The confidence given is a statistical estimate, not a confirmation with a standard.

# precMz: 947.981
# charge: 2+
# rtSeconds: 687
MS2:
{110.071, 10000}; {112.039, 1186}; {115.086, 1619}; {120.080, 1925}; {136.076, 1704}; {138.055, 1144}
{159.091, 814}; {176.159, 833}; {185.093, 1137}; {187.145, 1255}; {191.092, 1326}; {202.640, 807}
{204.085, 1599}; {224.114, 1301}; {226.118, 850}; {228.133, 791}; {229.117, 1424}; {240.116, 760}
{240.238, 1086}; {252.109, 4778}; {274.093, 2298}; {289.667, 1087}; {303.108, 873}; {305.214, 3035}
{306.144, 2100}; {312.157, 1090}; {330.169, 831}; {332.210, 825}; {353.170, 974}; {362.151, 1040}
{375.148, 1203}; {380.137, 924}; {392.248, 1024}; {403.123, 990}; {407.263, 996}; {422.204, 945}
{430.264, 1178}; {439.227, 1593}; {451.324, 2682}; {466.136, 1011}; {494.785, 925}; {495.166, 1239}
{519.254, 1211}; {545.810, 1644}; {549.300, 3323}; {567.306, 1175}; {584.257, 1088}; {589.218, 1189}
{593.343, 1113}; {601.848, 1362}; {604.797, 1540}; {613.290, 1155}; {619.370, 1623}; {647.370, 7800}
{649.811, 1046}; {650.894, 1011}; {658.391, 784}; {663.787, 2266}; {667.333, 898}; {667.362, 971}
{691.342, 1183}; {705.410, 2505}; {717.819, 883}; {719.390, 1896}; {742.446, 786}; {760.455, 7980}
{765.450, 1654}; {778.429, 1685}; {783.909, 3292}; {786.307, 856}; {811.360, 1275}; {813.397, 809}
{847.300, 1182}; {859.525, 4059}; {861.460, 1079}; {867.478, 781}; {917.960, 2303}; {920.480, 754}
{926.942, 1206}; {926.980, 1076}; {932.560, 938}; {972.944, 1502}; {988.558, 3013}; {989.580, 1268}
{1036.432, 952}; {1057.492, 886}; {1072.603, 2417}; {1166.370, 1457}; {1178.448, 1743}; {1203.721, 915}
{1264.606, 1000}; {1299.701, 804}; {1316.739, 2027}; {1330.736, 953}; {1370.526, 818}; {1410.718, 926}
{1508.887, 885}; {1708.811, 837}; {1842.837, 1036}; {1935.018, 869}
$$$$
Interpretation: [TMTpro]-ENVLVETLNHEMY (low, 40%)
Neutral mass: 1893.947 Da
Peaks accounted for: y8 1036.43 | b3 +[TMTpro]-ENV 647.37 | b4 +L 760.46 | b5 +V 859.53 | b6 +E 988.56 | b9 +TLN 1316.74 | b4-H2O 742.45 | b9-NH3 1299.70 | a3 619.37 | int VET-H2O 312.16 | int VET 330.17 | imm H 110.07 | imm Y 136.08 | whole tag 305.21

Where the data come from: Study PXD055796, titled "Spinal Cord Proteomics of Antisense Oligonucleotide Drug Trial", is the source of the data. Material from Homo sapiens was analysed. The protein sample was treated with trypsin for digestion. The instrument was Orbitrap Astral, and the fragmentation method was HCD.